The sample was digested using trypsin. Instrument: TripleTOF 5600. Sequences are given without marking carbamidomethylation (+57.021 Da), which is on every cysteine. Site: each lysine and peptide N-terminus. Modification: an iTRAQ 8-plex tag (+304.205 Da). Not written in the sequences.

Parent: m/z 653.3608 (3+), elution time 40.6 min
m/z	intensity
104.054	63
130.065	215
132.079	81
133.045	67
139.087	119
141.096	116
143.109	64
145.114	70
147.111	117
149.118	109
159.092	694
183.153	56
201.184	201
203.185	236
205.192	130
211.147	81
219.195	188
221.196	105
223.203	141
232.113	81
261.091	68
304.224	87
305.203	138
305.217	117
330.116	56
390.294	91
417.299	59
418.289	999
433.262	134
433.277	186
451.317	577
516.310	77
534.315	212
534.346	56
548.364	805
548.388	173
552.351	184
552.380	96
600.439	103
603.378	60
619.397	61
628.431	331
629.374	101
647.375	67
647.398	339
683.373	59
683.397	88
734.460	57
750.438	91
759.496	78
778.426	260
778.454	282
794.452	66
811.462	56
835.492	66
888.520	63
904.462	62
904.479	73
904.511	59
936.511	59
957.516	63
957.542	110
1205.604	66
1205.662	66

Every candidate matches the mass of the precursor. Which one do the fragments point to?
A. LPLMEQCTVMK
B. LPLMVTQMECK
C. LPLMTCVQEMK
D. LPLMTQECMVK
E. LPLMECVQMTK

The answer is E, LPLMECVQMTK. Looking at matched b and y ions, we get 4 for A, 3 for B, 3 for C, 3 for D and 6 for E.

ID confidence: 0.90
Peak annotations: 104.054: M immonium, 390.294: a1, 418.289: b1, 451.317: y1, 534.346: y2-H2O, 600.439: a3, 628.431: b3, 683.397: y3, 794.452: y4-NH3, 811.462: y4, 888.520: b5